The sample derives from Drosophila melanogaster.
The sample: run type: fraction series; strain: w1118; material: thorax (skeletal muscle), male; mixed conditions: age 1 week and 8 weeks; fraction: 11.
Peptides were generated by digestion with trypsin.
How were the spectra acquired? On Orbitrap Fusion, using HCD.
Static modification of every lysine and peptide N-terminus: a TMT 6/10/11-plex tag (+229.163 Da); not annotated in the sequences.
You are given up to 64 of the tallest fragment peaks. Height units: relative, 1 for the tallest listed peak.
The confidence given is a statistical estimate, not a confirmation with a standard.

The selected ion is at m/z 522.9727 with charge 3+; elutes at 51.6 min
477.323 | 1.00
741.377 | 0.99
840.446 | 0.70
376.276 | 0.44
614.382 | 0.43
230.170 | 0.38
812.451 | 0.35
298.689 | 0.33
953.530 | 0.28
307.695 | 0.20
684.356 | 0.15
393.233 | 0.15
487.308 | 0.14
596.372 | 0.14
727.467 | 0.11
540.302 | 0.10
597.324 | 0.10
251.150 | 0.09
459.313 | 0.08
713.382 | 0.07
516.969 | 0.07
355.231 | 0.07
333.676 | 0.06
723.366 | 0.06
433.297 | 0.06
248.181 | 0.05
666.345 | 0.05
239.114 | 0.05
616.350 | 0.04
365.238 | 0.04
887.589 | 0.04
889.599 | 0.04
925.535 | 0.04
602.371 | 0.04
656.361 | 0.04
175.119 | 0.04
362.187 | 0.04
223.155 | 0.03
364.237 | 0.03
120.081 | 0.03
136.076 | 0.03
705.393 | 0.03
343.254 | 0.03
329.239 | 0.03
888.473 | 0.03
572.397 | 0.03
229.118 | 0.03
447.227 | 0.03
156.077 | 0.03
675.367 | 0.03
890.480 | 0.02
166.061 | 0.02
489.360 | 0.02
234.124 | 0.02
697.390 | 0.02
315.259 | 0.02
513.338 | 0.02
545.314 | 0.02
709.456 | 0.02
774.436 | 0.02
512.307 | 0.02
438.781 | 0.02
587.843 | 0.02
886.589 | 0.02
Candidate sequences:
1) YFGSGVLHTK, near certain
PTMs: only the fixed ones
Chemical formula: C68[13C]8H117N15[15N]2O18
Monoisotopic mass: 1565.8972 Da
Mass error: -0.6 ppm
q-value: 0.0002
Source protein: GM01519p (Pld3, Q9VIF2)
Residues: 206-215
Protein's organism: Drosophila melanogaster
Marked peaks: 120.081 is imm(F), 136.076 is imm(Y), 223.155 is internal LH-28, 230.170 is intact tag, 239.114 is internal HT, 251.150 is internal LH, 298.689 is y3-18^2, 307.695 is y3^2, 355.231 is y4-18^2, 364.237 is y4^2, 365.238 is a1, 376.276 is y1, 393.233 is b1, 459.313 is y2-18, 477.323 is y2, 512.307 is a2, 516.969 is prec-18^3, 540.302 is b2, 587.843 is y9^2, 596.372 is y3-18, 597.324 is b3, 614.382 is y3, 656.361 is a4, 666.345 is b4-18, 684.356 is b4, 709.456 is y4-18, 713.382 is a5, 723.366 is b5-18, 727.467 is y4, 741.377 is b5, 812.451 is a6, 840.446 is b6, 925.535 is a7, 953.530 is b7